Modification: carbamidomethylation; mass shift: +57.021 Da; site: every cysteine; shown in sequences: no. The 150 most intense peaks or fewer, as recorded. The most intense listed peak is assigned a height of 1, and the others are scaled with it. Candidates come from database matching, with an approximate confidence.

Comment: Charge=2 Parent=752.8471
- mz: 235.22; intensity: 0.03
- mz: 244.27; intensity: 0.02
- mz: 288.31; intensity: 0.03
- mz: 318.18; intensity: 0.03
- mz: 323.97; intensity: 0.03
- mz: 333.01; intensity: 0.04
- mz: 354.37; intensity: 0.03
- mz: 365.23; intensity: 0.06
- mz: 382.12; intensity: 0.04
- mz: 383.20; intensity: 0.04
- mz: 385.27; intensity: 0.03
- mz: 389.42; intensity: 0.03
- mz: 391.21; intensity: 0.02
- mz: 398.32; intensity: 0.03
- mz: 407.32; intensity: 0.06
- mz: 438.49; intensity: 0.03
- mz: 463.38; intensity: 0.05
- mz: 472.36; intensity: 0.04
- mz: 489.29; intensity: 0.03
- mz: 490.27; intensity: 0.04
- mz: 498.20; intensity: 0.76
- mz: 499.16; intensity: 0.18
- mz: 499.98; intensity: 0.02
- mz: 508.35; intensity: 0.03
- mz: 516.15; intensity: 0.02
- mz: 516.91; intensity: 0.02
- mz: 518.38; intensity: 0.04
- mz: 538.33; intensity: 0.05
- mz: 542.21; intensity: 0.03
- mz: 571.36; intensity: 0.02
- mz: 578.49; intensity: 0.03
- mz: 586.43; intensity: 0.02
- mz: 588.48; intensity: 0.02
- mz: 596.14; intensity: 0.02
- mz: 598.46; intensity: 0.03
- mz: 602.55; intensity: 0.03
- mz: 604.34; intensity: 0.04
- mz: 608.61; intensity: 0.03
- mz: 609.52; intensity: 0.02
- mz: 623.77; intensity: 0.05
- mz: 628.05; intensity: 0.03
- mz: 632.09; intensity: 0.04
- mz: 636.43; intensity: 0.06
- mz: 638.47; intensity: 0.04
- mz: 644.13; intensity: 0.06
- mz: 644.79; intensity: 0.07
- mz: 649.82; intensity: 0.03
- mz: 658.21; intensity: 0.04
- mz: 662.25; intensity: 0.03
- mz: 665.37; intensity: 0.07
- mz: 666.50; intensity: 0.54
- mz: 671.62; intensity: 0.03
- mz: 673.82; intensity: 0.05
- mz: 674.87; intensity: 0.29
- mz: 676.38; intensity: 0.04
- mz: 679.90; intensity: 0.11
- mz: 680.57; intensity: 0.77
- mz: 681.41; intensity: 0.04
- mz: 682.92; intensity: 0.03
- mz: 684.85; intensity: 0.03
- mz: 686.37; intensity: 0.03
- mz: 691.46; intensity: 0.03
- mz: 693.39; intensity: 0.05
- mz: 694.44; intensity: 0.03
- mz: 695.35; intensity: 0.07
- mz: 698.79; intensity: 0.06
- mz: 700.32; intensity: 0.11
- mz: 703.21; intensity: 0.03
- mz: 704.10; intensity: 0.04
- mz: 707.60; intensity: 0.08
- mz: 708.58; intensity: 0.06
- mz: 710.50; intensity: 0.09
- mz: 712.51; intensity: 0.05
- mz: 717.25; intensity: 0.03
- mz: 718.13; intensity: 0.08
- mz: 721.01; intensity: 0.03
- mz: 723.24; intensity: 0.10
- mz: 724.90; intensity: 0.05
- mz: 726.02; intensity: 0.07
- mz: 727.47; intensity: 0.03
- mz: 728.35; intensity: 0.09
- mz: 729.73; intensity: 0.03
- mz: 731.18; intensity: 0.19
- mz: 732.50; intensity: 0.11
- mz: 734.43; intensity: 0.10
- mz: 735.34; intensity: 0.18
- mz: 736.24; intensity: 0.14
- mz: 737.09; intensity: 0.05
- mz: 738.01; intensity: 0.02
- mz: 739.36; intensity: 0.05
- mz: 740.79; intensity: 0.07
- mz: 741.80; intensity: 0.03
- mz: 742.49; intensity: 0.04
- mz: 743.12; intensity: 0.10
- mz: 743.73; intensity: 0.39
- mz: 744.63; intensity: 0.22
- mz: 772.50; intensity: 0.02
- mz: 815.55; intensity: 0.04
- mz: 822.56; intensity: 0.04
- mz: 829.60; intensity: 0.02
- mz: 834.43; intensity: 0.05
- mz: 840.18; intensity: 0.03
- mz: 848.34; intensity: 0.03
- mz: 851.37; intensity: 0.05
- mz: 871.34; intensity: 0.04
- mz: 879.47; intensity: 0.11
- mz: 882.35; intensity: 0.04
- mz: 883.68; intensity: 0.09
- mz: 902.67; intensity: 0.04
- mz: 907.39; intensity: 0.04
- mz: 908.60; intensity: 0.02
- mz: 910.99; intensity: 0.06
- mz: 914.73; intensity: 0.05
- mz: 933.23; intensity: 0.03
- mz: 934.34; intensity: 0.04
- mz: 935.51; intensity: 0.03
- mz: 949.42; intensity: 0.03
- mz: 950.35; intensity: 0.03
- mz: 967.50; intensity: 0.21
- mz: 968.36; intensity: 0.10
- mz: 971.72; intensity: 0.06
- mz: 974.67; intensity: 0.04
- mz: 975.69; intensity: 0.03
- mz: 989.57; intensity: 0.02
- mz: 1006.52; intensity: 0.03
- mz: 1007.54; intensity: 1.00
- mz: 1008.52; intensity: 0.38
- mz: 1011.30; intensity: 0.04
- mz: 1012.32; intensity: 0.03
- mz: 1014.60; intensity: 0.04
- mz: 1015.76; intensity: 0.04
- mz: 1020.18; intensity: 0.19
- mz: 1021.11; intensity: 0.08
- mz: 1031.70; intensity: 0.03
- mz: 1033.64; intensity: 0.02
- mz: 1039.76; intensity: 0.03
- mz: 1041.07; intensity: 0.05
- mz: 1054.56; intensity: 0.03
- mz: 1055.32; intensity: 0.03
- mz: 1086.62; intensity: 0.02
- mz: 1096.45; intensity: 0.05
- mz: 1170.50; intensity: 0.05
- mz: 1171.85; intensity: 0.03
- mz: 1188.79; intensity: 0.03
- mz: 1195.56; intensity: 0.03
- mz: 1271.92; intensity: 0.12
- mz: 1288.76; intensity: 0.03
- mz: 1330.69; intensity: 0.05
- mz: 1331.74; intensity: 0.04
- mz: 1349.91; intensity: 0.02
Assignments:
498.20: y(3)
710.50: y(5)
967.50: y(7)
674.87: y(11)²⁺
538.33: b(6)
1007.54: b(10)
1170.50: b(11)
949.42: y(7)-H2O
989.57: b(10)-H2O
743.73: parent-H2O²⁺
499.16: y(3)+i
968.36: y(7)+i
1008.52: b(10)+i
Interpretation: GVPGARPCPDYCR
Conf.: 95%
Calculated mass: 1503.6711 Da
Precursor mass error: +5.7 ppm
Explained intensity: 31%
Backbone bonds with an ion: 5 of 12
Source protein: Glypican-1 (Gpc1, Q9QZF2)
Position in protein: 260-272
Protein's organism: Mus musculus
Neutral mass: 1503.680 Da

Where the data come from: Taxonomy: Mus musculus. Sample conditions: strain: 4T1; material: extracellular vesicles; treatment: vehicle (cremophor); time: 72 h; medium: EV-depleted medium with 5% FBS. The mass spectrometer used for acquisition was LTQ Orbitrap Elite. Expect fragment mass errors of up to 0.5 m/z.